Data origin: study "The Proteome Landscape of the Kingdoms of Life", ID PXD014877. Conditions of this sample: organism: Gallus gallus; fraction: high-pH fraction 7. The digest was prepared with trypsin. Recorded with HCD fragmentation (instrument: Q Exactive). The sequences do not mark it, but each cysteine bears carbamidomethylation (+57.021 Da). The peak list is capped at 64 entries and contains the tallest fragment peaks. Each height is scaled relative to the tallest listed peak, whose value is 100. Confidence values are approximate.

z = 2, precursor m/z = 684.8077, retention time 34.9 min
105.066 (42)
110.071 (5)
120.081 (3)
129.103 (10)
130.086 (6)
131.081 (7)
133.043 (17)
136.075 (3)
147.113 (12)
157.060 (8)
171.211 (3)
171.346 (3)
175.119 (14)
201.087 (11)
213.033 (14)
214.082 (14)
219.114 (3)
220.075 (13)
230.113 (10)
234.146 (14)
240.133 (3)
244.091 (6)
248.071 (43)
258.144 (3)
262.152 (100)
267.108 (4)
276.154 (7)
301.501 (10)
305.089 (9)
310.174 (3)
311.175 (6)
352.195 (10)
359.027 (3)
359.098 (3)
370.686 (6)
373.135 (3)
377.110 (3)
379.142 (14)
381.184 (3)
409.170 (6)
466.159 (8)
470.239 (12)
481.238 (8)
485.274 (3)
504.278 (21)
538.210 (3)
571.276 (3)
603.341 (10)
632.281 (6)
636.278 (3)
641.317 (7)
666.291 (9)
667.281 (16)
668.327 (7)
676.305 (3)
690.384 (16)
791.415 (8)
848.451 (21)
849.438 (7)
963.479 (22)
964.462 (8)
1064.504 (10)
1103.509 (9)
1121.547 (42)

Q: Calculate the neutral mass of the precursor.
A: That works out to 1367.601 Da: (m/z − 1.00728) × 2.

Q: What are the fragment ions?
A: 147.113 [y1+ +K] | 234.146 [y2+ +S] | 504.278 [y5+ +GNV] | 603.341 [y6+ +V] | 690.384 [y7+ +S] | 848.451 [y9+ +GT] | 963.479 [y10+ +D] | 1121.547 [y12+ +GT] | 248.071 [b2+ +SC] | 305.089 [b3+ +G] | 129.103 [y1-H2O+] | 130.086 [y1-NH3+] | 632.281 [y13-H2O++] | 220.075 [a2+] | 676.305 [prec-NH3++] | 133.043 [immonium C(cam)]

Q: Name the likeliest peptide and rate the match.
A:
1. SCGTDGTSVGNVSK (confidence 99%)